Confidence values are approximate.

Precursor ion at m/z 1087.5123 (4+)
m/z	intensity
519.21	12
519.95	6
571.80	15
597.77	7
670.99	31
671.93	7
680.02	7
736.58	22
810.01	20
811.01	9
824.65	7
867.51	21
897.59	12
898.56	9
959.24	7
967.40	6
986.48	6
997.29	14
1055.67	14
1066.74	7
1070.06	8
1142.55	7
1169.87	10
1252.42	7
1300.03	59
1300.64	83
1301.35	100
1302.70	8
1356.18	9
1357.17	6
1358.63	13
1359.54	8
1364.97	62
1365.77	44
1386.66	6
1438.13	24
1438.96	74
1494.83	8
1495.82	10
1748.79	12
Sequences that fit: {"[+229.1629]-LEDFYSASSELFEPYYGEGGIDGDGDITRPENISAFR as its M+1 isotope": "90%"}
Modifications: a TMT 6/10/11-plex tag on the N-terminus
Elemental formula: C191[13C]4H282N45[15N]O67
Calculated mass: 4345.0178 Da
Protein match: Cap-specific mRNA (nucleoside-2'-O-)-methyltransferase 1 (CMTR1, Q8N1G2)
Stretches of unproven order: L1-Y5, S6-A7, S9-E10, P14-G19, G20-D22, G23-R37
Identified fragments:
y25²⁺	1364.97
y24²⁺	1300.03
y26²⁺	1438.13
b11²⁺	736.58
y24³⁺	867.51
b12²⁺	810.01
b8²⁺	571.80
b7	1055.67
y27³⁺	997.29
b10	1358.63
b5	897.59
y22²⁺ or b18-H2O²⁺	1169.87
b10 iso1	1359.54
y27²⁺	1494.83
b10²⁺	680.02
b8	1142.55
y15²⁺	824.65
y18²⁺	967.40
y19-H2O²⁺	986.48

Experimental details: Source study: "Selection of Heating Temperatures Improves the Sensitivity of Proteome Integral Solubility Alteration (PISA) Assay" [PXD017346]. Origin (species): Homo sapiens. Protease: trypsin. MS/MS on Orbitrap Fusion, fragmentation by CID. Fragment m/z values are accurate only to about 0.5.